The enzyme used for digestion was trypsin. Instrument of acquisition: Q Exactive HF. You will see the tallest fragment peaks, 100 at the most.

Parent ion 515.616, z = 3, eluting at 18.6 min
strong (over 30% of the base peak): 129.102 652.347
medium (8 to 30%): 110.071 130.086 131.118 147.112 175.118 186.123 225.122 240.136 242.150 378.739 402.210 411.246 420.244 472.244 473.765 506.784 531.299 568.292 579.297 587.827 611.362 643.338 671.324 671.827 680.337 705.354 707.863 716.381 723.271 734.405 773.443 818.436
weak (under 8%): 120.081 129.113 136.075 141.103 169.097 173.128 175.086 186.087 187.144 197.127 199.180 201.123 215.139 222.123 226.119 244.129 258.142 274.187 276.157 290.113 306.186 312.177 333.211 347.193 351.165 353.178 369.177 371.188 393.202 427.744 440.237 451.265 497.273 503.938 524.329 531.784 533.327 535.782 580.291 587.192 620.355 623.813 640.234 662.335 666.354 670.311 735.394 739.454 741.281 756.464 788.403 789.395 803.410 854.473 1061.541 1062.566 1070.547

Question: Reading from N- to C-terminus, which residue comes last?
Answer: Arginine, symbol R.

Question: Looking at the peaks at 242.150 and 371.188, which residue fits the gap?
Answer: The two peaks differ by 129.038; this matches glutamate (E), residue mass 129.043.

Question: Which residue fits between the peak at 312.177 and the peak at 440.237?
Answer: Observed 128.060, residue mass 128.059, matched to glutamine (Q).

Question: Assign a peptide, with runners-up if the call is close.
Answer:
1. LQELDKLHQQHR (confidence 0.99)

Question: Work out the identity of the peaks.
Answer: y1 +R (175.118) | y2 +H (312.177) | y3 +Q (440.237) | y4 +Q (568.292) | y5 +H (705.354) | y5 2+ (353.178) | y6 +L (818.436) | y7 2+ +K (473.765) | y8 +D (1061.541) | y9 2+ +L (587.827) | y10 2+ +E (652.347) | y11 2+ +Q (716.381) | b2 +LQ (242.150) | b3 +E (371.188) | y10-H2O 2+ (643.338) | y11-NH3 2+ (707.863) | b2-NH3 (225.122) | imm H (110.071) | imm R (129.113)

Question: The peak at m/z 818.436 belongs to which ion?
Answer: That's y6 at m/z 818.436, in other words the last 6 residues (LHQQHR), charge 1+.

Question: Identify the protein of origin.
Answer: E3 ubiquitin protein ligase (A0A7M7HCZ5), residues 315 to 326 (other genes whose proteins hold it: 3).

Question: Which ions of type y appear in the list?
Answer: y1, y2, y3, y4, y5, y6, y7, y8, y9, y10 and y11.